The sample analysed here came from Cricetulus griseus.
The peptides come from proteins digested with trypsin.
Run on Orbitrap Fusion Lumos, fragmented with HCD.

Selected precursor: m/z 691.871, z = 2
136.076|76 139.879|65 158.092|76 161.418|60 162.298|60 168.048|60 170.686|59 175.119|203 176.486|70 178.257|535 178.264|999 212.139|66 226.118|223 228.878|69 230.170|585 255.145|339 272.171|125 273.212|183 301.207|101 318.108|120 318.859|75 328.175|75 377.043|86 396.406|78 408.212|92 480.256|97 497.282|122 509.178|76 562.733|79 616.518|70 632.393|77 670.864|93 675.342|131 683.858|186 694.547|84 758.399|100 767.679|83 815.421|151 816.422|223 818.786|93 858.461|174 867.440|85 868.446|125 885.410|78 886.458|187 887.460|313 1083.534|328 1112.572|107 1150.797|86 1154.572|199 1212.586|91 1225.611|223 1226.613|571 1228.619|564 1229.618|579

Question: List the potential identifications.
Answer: [TMT6plex]-ASQNQGAPQPR - 99%

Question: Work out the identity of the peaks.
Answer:
* 175.119 = y1 +R
* 272.171 = y2 +P
* 497.282 = y4 +PQ
* 867.440 = y8
* 301.207 = b1 +[TMT6plex]-A
* 758.399 = b5
* 815.421 = b6 +G
* 886.458 = b7 +A
* 158.092 = y1-NH3
* 255.145 = y2-NH3
* 480.256 = y4-NH3
* 868.446 = b7-H2O
* 273.212 = a1
* 858.461 = a7
* 230.170 = tag ion